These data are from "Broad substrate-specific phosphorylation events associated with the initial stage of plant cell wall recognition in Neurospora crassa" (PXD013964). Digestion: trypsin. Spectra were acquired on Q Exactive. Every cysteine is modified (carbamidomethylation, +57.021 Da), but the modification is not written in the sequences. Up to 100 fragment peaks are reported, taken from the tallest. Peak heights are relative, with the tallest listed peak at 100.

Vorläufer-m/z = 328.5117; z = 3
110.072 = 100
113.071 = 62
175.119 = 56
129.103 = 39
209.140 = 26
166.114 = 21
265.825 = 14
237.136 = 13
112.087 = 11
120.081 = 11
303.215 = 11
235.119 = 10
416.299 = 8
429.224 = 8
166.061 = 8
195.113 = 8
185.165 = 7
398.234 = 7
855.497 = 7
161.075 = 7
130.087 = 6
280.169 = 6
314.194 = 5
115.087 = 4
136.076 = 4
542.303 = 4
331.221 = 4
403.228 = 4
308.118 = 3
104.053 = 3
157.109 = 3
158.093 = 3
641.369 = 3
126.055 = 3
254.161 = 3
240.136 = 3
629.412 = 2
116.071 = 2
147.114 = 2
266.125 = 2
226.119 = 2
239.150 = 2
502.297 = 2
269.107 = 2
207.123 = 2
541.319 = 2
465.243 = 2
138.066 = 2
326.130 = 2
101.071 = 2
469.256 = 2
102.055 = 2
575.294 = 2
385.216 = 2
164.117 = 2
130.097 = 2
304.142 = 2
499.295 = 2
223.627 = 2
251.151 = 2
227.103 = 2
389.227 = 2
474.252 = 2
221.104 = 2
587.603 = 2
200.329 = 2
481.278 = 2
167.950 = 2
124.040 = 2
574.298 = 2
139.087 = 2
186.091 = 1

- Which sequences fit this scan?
  GMHVIDRR
Est. probability: 99%

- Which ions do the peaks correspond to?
  104.053 (immonium M), 110.072 (immonium H), 112.087 (immonium R-NH3), 157.109 (y1-H2O), 158.093 (y1-NH3), 161.075 (a2), 166.114 (y2++), 175.119 (y1), 209.140 (int(HV-CO)), 223.627 (y3++), 237.136 (int(HV)), 265.825 (y6+++), 269.107 (int(MH)), 280.169 (y4++), 308.118 (b3-H2O), 314.194 (y2-NH3), 326.130 (b3), 331.221 (y2), 389.227 (y6-H2O++), 398.234 (y6++), 429.224 (y3-NH3), 465.243 (int(HVID)), 541.319 (y4-H2O), 542.303 (y4-NH3), 641.369 (y5-NH3)